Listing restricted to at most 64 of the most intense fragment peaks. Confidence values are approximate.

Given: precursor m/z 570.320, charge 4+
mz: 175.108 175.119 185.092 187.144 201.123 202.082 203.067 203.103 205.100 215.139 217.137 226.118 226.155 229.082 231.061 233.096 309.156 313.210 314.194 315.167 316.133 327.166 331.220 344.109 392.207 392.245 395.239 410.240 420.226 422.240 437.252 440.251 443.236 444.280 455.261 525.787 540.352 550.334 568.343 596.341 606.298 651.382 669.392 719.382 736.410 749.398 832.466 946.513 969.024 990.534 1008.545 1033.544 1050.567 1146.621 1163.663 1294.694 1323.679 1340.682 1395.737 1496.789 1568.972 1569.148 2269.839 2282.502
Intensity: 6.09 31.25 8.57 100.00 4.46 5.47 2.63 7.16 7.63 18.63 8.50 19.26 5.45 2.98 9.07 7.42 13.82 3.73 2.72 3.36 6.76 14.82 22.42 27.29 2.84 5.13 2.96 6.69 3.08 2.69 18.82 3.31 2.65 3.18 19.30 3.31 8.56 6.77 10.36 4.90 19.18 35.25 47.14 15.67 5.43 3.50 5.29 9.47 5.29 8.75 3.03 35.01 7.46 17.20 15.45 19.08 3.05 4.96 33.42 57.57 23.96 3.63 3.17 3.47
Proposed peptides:
1) TIKPQTITTMLSNLLYERR 0.99
Monoisotopic mass: 2277.2515 Da | Bonds covered: 11 of 18 | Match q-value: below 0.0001 | Source protein: Proteasome subunit beta (G4LUJ6) | Residues: 81-99 | Taxon: Schistosoma mansoni | Measured neutral mass: 2277.251 Da | Stretches of unproven order: T1-I2, K3-Q5, S12-L14, L15-E17
Assigned peaks:
a2: 187.144
y12: 1496.789
b6: 669.392
b6-18: 651.382
y8-17: 1033.544
y11: 1395.737
y1: 175.119
y2: 331.220
internal KPQT: 455.261
internal PQ: 226.118
y4-17: 606.298
y10: 1294.694
b2: 215.139
y9-17: 1146.621
y5-17: 719.382
y9: 1163.663
internal PQT: 327.166
internal PQT-18: 309.156
b5: 568.343
y7-17: 946.513
internal TT-18: 185.092
a5: 540.352
internal TM-28: 205.100
y8: 1050.567
internal TM: 233.096
internal TT: 203.103
b5-18: 550.334
internal TT-28: 175.108
internal SN: 202.082
internal KP: 226.155
y5: 736.410
y6-17: 832.466
internal LS: 201.123
y2-18: 313.210
internal LSN: 315.167
internal PQTI: 440.251
y8(2+): 525.787
y2-17: 314.194
y3-17: 443.236

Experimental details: Sample species: Schistosoma mansoni. Sample details: material: esophageal fragment; time: adult, 45 days after mouse infection. Cleaved with trypsin.